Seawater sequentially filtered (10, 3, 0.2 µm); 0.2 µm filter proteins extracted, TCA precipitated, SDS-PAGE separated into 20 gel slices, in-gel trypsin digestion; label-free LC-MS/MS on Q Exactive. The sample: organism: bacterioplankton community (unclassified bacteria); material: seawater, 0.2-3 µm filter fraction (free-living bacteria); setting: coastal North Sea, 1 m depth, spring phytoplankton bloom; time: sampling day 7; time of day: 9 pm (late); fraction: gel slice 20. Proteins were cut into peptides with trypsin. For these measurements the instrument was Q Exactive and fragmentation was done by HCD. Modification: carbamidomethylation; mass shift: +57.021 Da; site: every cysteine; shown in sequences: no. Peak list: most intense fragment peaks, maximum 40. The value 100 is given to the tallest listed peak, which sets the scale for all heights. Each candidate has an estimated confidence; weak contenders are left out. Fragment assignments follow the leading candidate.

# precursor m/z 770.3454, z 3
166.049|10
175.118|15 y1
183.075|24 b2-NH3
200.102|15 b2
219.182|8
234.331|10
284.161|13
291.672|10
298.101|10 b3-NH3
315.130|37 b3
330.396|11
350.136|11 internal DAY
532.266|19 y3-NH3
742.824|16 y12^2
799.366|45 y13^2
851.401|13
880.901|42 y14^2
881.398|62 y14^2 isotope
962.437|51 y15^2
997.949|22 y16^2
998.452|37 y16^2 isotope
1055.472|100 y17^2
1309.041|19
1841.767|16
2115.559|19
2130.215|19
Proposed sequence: AQDAYYLANAQASYDDW[+31.9898]RR - 35%; else other - 65%
Precursor neutral mass: 2308.014 Da